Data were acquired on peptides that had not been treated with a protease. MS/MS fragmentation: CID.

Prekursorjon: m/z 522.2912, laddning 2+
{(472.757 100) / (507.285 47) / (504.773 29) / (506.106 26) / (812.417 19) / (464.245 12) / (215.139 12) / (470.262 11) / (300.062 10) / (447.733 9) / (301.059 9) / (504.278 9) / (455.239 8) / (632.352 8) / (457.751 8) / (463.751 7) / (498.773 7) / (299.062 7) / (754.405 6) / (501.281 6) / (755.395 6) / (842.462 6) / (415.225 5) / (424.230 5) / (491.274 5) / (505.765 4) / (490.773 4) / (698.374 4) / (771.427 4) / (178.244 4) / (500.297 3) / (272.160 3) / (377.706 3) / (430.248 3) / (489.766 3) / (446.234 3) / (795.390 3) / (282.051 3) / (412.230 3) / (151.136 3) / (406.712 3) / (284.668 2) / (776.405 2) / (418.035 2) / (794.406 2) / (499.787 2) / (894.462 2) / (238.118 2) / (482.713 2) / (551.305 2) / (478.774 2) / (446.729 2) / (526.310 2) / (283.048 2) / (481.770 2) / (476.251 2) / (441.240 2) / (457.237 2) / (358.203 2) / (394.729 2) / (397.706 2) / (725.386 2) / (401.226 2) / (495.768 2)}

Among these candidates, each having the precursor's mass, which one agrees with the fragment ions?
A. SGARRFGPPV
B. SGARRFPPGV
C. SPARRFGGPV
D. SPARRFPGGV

Choose C, SPARRFGGPV.

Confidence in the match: very high
Marked peaks: {"b8-NH3+": 812.417, "y2+": 215.139, "y9-NH3++": 470.262, "b9-NH3++": 455.239, "y6+": 632.352, "b9++": 463.751, "b7-H2O+": 754.405, "b7-NH3+": 755.395, "y8-NH3+": 842.462, "b8++": 415.225, "b6-NH3+": 698.374, "y7-NH3+": 771.427, "y3+": 272.160, "b7-H2O++": 377.706, "y8++": 430.248, "b4+": 412.230, "b8-NH3++": 406.712, "b5++": 284.668, "b3-H2O+": 238.118, "b5-NH3+": 551.305, "y9++": 478.774, "y5+": 476.251, "b6++": 358.203, "y7++": 394.729}